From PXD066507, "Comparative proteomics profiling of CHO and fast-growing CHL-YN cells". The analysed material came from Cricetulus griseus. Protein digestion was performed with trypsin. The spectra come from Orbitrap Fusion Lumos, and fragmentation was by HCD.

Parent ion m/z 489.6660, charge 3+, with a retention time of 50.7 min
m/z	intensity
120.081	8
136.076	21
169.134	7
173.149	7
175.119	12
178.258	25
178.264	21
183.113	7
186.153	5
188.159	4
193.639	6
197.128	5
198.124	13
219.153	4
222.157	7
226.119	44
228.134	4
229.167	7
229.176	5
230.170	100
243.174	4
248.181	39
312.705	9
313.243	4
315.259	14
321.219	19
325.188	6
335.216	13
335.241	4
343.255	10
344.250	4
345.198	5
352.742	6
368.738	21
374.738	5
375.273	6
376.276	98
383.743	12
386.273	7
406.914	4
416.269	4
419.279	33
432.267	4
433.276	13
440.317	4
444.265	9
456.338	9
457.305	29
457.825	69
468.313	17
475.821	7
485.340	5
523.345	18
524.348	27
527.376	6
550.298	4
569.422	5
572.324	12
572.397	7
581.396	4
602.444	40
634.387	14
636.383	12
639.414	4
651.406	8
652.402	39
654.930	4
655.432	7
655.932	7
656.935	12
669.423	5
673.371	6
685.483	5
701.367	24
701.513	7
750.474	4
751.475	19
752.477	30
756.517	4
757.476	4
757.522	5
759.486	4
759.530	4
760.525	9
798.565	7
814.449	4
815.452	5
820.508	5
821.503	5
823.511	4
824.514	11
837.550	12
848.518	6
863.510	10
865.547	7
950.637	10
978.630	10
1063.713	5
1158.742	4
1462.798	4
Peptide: (tmt)-RVPSPVLIK(tmt) [confident]
PTMs: a TMT 6/10/11-plex tag on the N-terminus and a TMT 6/10/11-plex tag on K9
Precursor mass error: +0.8 ppm
Share of listed intensity explained: 34%
Backbone bonds with an ion: 7 of 8
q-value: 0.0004
Precursor neutral mass: 1465.976 Da
Residues the ladder does not order: P3-S4
Annotation: 193.639 b1++ | 230.170 cleaved tag | 243.174 b2++ | 335.216 b4++ | 374.738 b5-H2O++ | 376.276 y1 | 383.743 b5++ | 386.273 b1 | 433.276 b6++ | 468.313 b2-NH3 | 485.340 b2 | 602.444 y3 | 652.402 b4-NH3 | 669.423 b4 | 701.513 y4 | 798.565 y5 | 837.550 a6 | 848.518 b6-NH3 | 865.547 b6 | 950.637 a7 | 978.630 b7 | 1063.713 y8-H2O